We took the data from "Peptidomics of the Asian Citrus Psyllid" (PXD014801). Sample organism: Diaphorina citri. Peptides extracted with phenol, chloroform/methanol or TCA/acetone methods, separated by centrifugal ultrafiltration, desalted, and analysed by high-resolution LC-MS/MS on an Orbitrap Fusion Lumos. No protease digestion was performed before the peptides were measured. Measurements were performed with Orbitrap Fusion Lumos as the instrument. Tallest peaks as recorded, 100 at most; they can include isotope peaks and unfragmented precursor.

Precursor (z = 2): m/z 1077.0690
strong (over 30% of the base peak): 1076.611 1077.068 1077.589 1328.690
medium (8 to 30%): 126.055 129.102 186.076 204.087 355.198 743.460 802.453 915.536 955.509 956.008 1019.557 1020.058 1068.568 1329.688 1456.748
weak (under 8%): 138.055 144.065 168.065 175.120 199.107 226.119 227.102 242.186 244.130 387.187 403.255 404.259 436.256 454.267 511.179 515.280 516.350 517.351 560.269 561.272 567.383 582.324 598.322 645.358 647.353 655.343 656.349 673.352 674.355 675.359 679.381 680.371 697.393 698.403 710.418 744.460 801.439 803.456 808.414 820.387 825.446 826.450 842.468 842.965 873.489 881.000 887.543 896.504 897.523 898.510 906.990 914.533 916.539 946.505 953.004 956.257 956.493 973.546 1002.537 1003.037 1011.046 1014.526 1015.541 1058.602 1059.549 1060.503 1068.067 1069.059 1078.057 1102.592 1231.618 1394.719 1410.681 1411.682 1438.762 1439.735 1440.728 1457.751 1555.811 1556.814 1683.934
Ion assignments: 743.460 (y6); 973.546 (y8 +TE); 1102.592 (y9 +E); 1231.618 (y10 +E); 1328.690 (y11 +P); 1456.748 (y12 +Q); 1555.811 (y13 +V); 1683.934 (y14 +K); 842.468 (y14^2); 906.990 (y15^2 +E); 955.509 (y16^2 +P); 1019.557 (y17^2 +K); 244.130 (b2 +DK); 598.322 (b5 +PEK); 697.393 (b6 +V); 825.446 (b7 +Q); 1410.681 (b12); 953.004 (b16^2); 1002.537 (b17^2 +V); 656.349 (y11-NH3^2); 1438.762 (y12-H2O); 1439.735 (y12-NH3); 946.505 (y16-H2O^2); 1011.046 (y17-NH3^2); 226.119 (b2-H2O); 227.102 (b2-NH3); 679.381 (b6-H2O); 680.371 (b6-NH3); 808.414 (b7-NH3); 1068.067 (precursor-H2O^2); 1068.568 (precursor-NH3^2); 1077.068 (precursor^2); 242.186 (int. KL); 355.198 (int. KPE); 454.267 (int. PEKV); 582.324 (int. PEKVQ); 698.403 (b6 M+1); 744.460 (y6 M+1); 826.450 (b7 M+1); 842.965 (y14^2 M+1); 956.008 (y16^2 M+1); 1003.037 (b17^2 M+1); 1020.058 (y17^2 M+1); 1329.688 (y11 M+1); 1411.682 (b12 M+1); 1440.728 (y12-NH3 M+1); 1457.751 (y12 M+1); 1556.814 (y13 M+1)
Top hit: DKPEKVQPEETEPRKLVM
Confidence in the match: secure
Alternative assignments: -
PTMs: none; Molecular formula: C93H157N25O31S; Monoisotopic mass: 2152.1198 Da; Precursor error: +1.7 ppm; Explained intensity: 45%; Taxon: Diaphorina citri; Precursor neutral mass: 2152.123 Da; Order taken from the database: T11-E12, P13-L16